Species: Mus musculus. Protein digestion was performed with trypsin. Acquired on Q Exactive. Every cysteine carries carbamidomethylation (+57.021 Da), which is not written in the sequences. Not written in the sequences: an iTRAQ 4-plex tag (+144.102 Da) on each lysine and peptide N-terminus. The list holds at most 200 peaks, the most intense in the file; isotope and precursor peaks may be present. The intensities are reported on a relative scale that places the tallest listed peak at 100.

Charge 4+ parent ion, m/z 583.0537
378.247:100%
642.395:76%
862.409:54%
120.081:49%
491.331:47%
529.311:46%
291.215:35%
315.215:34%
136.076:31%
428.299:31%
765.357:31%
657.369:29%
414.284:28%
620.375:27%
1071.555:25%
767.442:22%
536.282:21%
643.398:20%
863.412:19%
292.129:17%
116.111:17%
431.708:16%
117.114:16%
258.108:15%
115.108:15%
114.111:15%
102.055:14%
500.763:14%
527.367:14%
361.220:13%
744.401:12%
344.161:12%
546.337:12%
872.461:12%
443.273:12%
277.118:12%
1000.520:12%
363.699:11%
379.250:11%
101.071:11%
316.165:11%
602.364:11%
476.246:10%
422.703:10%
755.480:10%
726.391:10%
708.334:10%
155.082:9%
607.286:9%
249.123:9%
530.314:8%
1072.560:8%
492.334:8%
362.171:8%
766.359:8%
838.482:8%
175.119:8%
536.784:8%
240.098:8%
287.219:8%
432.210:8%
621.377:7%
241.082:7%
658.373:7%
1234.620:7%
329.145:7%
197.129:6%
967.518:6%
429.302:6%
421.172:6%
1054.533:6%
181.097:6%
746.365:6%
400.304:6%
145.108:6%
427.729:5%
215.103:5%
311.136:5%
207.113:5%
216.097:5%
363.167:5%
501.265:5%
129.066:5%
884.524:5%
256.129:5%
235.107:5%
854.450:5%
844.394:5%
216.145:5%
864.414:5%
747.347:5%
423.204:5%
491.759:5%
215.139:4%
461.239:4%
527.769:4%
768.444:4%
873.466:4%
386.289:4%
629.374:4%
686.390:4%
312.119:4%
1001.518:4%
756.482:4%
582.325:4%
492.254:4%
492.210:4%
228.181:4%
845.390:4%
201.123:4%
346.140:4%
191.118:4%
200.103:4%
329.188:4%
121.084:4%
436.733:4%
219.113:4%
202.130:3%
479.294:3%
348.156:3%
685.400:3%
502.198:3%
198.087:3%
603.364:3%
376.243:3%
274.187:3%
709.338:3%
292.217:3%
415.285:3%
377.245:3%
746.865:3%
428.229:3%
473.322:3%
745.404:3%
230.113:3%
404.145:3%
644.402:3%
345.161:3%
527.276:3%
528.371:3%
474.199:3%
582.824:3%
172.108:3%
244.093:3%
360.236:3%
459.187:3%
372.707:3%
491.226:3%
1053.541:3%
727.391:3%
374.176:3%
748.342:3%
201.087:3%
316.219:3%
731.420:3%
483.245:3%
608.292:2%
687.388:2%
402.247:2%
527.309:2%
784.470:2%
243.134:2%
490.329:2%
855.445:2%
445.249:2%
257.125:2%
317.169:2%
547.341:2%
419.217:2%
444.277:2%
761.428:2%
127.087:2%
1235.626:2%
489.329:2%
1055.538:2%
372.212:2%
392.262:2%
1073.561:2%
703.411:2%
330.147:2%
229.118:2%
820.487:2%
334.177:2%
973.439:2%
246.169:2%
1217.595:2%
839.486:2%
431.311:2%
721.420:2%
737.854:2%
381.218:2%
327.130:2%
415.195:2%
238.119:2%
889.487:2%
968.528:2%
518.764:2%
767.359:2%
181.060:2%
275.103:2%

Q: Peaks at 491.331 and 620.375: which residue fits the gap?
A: A gap of 129.044 fits glutamate (E), residue mass 129.043.

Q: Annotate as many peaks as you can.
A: y2 = 378.247 | immonium F = 120.081 | y3 = 491.331 | b4 = 529.311 | y1 = 291.215 | b2 = 315.215 | immonium Y = 136.076 | b5 = 657.369 | b3 = 414.284 | y4 = 620.375 | b9 = 1071.555 | y5 = 767.442 | int(YQ) = 292.129 | reporter ion = 116.111 | reporter ion = 117.114 | int(QE) = 258.108 | reporter ion = 115.108 | reporter ion = 114.111 | immonium E = 102.055 | y2-NH3 = 361.220 | b6 = 744.401 | b7 = 872.461 | int(FE) = 277.118 | b8 = 1000.520 | y2+i = 379.250 | immonium Q = 101.071 | y4-H2O = 602.364 | b6-H2O = 726.391 | int(FE-CO) = 249.123 | b4+i = 530.314 | b9+i = 1072.560 | y6 = 838.482 | int(QE-H2O) = 240.098 | a2 = 287.219 | y4+i = 621.377 | b5+i = 658.373 | b10 = 1234.620 | int(QEA) = 329.145 | y7 = 967.518 | int(YQE) = 421.172 | b9-NH3 = 1054.533 | tag ion = 145.108 | int(VD) = 215.103 | int(QEA-H2O) = 311.136 | int(AY-CO) = 207.113 | int(QS) = 216.097 | int(QAY) = 363.167 | int(AY) = 235.107 | b7-H2O = 854.450 | int(EI-CO) = 215.139 | int(AFEI) = 461.239 | y5+i = 768.444 | b7+i = 873.466 | a3 = 386.289 | a5 = 629.374 | b8+i = 1001.518 | int(AYQE) = 492.210 | int(IS) = 201.123 | int(AF-CO) = 191.118 | int(QA) = 200.103 | immonium F+i = 121.084 | int(AF) = 219.113 | b1 = 202.130 | int(EAF) = 348.156 | int(QS-H2O) = 198.087 | y4-H2O+i = 603.364 | y1-NH3 = 274.187 | y1+i = 292.217 | b3+i = 415.285 | y3-H2O = 473.322 | b6+i = 745.404 | int(QE-CO) = 230.113 | int(QA-CO) = 172.108 | int(DQ) = 244.093 | y2-H2O = 360.236 | int(DQSQ) = 459.187 | int(QQAY) = 491.226 | b9-H2O = 1053.541 | b6-H2O+i = 727.391 | int(EA) = 201.087 | b2+i = 316.219 | int(EI) = 243.134 | int(QQ) = 257.125 | b10+i = 1235.626 | b9-NH3+i = 1055.538 | b9+2i = 1073.561 | int(EAF-H2O) = 330.147 | y3^2 = 246.169 | b10-NH3 = 1217.595 | y6+i = 839.486 | int(SQQA) = 415.195 | y7+i = 968.528

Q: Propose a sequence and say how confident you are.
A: GIVDQSQQAYQEAFEISK (0.99)

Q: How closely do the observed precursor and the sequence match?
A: The m/z should be 583.0533 in theory, so the error is +0.7 ppm.

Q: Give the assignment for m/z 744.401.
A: The ion observed at m/z 744.401 is b6. It represents the first 6 residues (GIVDQS), charge 1+.

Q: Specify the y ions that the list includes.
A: y1, y2, y3, y4, y5, y6 and y7.

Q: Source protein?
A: 14-3-3 protein zeta/delta (Ywhaz, P63101), residues 140 to 157.